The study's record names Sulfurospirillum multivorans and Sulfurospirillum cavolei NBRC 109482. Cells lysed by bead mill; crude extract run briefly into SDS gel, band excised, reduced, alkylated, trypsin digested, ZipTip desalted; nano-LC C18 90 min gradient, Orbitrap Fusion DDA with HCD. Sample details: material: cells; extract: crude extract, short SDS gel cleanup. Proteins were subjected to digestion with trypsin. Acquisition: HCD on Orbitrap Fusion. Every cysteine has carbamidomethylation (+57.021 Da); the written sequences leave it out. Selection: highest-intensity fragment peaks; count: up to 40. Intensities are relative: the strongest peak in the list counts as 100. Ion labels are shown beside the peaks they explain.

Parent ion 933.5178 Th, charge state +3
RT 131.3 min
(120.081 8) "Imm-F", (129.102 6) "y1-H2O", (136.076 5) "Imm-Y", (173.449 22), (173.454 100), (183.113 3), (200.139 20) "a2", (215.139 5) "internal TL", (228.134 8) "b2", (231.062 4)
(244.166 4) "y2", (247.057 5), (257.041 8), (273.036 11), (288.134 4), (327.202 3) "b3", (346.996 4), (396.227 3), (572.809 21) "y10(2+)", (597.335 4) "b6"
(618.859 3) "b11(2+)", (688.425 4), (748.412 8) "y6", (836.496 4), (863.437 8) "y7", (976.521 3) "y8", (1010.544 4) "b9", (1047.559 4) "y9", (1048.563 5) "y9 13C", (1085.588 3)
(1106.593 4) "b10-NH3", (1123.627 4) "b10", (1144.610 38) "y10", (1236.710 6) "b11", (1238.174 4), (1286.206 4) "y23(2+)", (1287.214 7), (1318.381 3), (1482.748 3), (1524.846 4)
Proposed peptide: NIVGNVLHYILFGTLPALDAYNRPK
ID confidence: confident
Chemical formula: C131H204N34O34
Error: +1.3 ppm
Share of listed intensity explained: 47%
Bonds covered: 12 of 24
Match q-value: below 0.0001
Neutral mass: 2797.532 Da
Order taken from the database: N1-I2, G4-V6, L7-Y9, F12-L15, A20-R23, P24-K25